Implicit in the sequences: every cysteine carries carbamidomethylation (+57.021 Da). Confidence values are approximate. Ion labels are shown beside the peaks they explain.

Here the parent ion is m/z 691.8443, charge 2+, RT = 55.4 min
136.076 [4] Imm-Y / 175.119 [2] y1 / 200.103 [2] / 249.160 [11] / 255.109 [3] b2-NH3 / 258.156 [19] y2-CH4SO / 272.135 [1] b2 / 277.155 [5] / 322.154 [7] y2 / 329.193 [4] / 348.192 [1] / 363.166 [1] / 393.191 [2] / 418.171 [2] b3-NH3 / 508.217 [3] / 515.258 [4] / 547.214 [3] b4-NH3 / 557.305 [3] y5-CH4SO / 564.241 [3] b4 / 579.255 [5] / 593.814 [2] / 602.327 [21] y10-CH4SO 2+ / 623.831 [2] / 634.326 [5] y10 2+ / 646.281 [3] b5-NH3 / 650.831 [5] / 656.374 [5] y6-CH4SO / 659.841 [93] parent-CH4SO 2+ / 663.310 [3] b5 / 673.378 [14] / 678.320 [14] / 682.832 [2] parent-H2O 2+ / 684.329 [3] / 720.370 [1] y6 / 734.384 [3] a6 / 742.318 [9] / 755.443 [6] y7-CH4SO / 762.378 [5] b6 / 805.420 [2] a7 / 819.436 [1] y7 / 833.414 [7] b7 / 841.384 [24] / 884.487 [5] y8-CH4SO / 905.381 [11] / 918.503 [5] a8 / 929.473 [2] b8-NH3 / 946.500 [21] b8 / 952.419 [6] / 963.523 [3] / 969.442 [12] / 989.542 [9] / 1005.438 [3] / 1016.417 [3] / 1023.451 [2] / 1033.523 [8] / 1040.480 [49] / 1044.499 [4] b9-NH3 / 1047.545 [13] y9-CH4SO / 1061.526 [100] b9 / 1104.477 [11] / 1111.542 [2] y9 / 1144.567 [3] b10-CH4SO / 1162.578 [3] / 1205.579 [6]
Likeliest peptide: DRYEVVALDM[+15.9949]R
Certainty: 0.90
Theoretical neutral mass: 1381.6660 Da
Error: +5.8 ppm
Intensity explained: 60%
Source protein: AB hydrolase-1 domain-containing protein (CHLRE_12g540550v5, A0A2K3D6X9)
Location: 128-138
Taxon: Chlamydomonas reinhardtii
Order not shown by the fragments: Y3-E4
Apparently also in the isolation window: YIAQYYADM[+15.9949]AR [z=2] - b2 277.155, b3 348.192, y3 393.191, y4 508.217, y5 579.255, y6 742.318, y7 905.381, y9 1104.477

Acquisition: The biological material was derived from Chlamydomonas reinhardtii. Experimental condition: material: isolated lipid droplets; treatment: nitrogen starvation; genotype: wild type. Digestion of the proteins employed trypsin. Run on Q Exactive HF.